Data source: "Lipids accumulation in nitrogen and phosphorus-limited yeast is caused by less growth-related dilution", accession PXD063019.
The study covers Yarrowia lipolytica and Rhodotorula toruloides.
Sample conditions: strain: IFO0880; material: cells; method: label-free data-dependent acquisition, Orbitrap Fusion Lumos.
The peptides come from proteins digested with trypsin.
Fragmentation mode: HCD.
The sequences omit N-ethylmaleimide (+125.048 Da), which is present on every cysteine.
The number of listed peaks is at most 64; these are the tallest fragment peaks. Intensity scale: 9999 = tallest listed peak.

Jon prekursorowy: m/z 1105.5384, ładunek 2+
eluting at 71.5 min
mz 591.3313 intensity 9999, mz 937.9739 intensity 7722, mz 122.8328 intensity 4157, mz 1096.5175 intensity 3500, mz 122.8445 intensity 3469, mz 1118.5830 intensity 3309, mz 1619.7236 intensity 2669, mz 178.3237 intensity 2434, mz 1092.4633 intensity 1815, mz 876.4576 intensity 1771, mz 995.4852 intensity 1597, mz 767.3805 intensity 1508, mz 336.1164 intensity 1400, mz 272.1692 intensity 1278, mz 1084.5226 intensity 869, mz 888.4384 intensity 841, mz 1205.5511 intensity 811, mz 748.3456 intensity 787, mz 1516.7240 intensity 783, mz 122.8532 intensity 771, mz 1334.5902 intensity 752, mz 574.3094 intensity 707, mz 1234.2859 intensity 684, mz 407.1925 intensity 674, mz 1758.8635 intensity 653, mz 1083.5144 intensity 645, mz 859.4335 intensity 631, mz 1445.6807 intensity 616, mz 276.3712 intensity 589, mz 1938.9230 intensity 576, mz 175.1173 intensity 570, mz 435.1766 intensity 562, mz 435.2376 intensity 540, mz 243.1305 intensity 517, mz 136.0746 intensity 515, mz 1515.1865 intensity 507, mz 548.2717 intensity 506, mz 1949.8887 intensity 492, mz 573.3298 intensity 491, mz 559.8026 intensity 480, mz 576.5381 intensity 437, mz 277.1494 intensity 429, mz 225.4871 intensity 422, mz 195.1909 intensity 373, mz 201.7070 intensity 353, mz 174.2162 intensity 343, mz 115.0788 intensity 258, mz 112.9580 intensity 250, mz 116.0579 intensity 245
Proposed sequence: YGDVLEATQDLEGLDYRPR [confident, 99%]
Elemental formula: C96H148N26O34; Share of listed intensity explained: 70%; Cleavages seen: 12 of 18; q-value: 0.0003; Neutral mass: 2209.062 Da
Assignments:
591.3313  y4
937.9739  y16++
1096.5175  precursor-H2O++
1118.5830  y9
1619.7236  b15
1092.4633  b10
876.4576  y7
995.4852  y17++
767.3805  y13++
336.1164  b3
272.1692  y2
888.4384  y15++
1205.5511  b11
748.3456  b7
1516.7240  y13-NH3
1334.5902  b12
574.3094  y4-NH3
1758.8635  y15-NH3
859.4335  y7-NH3
1445.6807  y12-NH3
175.1173  y1
435.1766  b4
243.1305  internal LE
136.0746  immonium Y
548.2717  b5
559.8026  y9++